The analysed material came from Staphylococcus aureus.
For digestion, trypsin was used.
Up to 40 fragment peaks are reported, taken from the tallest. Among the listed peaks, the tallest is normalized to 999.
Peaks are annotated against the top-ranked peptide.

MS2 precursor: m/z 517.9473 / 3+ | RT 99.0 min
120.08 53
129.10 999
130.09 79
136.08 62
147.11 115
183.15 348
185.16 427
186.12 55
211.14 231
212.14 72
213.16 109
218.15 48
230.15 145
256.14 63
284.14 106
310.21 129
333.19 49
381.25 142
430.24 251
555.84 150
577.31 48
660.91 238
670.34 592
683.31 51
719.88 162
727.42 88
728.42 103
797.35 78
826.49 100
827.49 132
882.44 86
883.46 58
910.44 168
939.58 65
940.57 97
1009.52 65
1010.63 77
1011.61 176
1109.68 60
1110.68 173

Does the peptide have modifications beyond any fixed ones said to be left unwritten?
No modification to report.

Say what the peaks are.
147.11 y1, 333.19 y2, 430.24 y3, 883.46 y7, 577.31 y9²⁺, 670.34 y11²⁺, 719.88 y12²⁺, 213.16 b2, 1009.52 b9, 129.10 y1-H2O, 130.09 y1-NH3, 185.16 a2

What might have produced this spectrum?
  LVADRNPENLPWK (99%)
Probably mixed in: TKPIVAIVGRPNVGK/3 at m/z 516.99, with 230.15 b2, 727.42 y7, 826.49 y8, 939.58 y9, 1109.68 y11